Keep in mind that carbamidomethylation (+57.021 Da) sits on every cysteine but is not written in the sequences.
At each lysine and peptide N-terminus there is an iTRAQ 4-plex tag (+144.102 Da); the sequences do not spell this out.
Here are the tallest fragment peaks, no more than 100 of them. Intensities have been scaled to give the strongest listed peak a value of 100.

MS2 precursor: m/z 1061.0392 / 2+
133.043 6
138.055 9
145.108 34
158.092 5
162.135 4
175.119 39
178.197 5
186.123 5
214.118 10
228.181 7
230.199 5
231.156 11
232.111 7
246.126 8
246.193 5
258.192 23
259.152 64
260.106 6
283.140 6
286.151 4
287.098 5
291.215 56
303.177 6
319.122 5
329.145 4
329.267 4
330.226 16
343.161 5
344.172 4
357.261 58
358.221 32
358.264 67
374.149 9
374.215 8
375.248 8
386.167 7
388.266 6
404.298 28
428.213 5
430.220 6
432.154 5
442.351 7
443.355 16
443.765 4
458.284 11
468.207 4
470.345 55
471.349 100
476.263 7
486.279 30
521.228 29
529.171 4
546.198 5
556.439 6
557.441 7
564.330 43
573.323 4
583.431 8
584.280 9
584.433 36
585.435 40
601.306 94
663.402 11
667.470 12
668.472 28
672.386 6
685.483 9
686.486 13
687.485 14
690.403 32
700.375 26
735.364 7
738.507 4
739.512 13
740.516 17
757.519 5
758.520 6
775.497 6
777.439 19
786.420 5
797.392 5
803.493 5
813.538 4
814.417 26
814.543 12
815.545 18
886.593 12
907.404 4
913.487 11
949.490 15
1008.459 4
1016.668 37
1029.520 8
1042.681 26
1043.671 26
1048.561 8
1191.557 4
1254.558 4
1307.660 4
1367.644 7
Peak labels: y1 = 291.215, y2 = 404.298, y3 = 564.330, y4 = 663.402, y5 = 777.439, y7 = 949.490, y8 = 1048.561, y10 = 1307.660, b1 = 259.152, b2 = 358.221, b3 = 486.279, b4 = 601.306, b5 = 700.375, b6 = 814.417, b7 = 913.487, y9-NH3 = 1191.557, b4-NH3 = 584.280, b6-NH3 = 797.392, a1 = 231.156, a2 = 330.226, a3 = 458.284, a6 = 786.420, internal-GDN = 287.098, internal-DVN = 329.145, internal-VQD = 343.161, internal-NVC = 374.149, internal-VGDN = 386.167, internal-DVNV = 428.213, internal-CVGD = 432.154, C(cam) immonium = 133.043, whole tag = 145.108
Possible identities:
- NVQDVNVCVGDNVCIK [99%]
Chemical formula: C82[13C]6H149N25[15N]2O29S2
Monoisotopic mass: 2120.0598 Da
Share of listed intensity explained: 38%
Bonds covered: 14 of 15
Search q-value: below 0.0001
Neutral mass: 2120.064 Da

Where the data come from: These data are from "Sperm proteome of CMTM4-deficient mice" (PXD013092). Sampled organism(s): Mus musculus. Sample conditions: material: sperm; itraq mix: Cmtm4 knockout and wild type. The digesting enzyme was trypsin. The measurements were made on Q Exactive.